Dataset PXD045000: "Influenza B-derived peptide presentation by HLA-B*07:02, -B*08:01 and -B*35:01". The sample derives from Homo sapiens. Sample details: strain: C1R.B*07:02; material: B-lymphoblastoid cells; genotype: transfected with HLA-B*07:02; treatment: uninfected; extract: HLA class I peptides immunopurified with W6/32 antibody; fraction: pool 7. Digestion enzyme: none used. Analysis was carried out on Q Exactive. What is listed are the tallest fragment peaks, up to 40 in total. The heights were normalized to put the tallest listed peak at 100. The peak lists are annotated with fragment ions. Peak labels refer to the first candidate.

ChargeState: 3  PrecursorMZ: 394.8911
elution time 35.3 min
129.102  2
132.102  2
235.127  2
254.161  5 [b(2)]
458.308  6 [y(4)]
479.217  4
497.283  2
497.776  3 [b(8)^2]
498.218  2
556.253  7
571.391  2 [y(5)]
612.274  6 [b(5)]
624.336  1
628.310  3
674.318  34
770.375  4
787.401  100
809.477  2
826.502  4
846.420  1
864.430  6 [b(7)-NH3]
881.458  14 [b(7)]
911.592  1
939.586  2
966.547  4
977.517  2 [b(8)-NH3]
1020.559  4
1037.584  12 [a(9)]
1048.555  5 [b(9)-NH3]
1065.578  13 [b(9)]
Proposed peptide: RPEDNIRLAV - very strong
PTMs: none | Theoretical neutral mass: 1181.6517 Da | Bond coverage: 6 of 9 | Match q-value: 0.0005 | Protein match: Protein phosphatase Slingshot homolog 2 (SSH2, Q76I76)